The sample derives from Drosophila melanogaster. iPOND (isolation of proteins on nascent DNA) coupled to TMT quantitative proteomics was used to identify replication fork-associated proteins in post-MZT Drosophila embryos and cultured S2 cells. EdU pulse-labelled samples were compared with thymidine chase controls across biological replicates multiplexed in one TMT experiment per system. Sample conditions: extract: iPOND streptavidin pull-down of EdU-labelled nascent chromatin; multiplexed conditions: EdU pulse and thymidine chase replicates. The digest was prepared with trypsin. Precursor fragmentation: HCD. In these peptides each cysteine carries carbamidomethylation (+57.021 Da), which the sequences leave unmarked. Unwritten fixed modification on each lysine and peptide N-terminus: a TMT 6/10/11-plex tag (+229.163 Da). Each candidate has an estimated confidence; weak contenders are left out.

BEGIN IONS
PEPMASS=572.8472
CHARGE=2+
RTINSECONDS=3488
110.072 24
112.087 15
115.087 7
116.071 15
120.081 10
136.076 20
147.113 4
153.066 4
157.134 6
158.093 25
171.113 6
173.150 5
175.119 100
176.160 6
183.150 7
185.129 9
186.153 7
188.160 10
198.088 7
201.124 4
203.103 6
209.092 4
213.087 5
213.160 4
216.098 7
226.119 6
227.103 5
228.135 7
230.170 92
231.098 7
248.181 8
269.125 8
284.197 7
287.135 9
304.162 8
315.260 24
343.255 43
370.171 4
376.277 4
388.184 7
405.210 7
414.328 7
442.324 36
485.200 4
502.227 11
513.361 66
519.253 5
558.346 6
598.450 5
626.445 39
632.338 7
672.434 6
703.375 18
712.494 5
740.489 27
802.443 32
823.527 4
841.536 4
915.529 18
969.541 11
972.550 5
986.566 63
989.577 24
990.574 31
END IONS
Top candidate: LVALNTER (high, 99%)
Calculated monoisotopic mass: 1143.6815 Da
Matched intensity: 66%
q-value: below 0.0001
From protein: Small ribosomal subunit protein bS16m (mRpS16, Q9V6Y3)
Species: Drosophila melanogaster
Order not shown by the fragments: none
Peak identities: 112.087 is Imm-R-NH3 | 157.134 is int. AL-CO | 158.093 is y(1)-NH3+ | 171.113 is int. VA | 175.119 is y(1)+ | 185.129 is int. AL | 198.088 is int. NT-H2O | 203.103 is int. TE-CO | 213.087 is int. TE-H2O | 216.098 is int. NT | 228.135 is int. LN | 230.170 is tag ion | 231.098 is int. TE | 284.197 is int. VAL | 287.135 is y(2)-NH3+ | 304.162 is y(2)+ | 315.260 is a(1)+ | 343.255 is b(1)+ | 388.184 is y(3)-NH3+ | 405.210 is y(3)+ | 414.328 is a(2)+ | 442.324 is b(2)+ | 502.227 is y(4)-NH3+ | 513.361 is b(3)+ | 519.253 is y(4)+ | 598.450 is a(4)+ | 626.445 is b(4)+ | 632.338 is y(5)+ | 703.375 is y(6)+ | 712.494 is a(5)+ | 740.489 is b(5)+ | 802.443 is y(7)+ | 823.527 is b(6)-H2O+ | 841.536 is b(6)+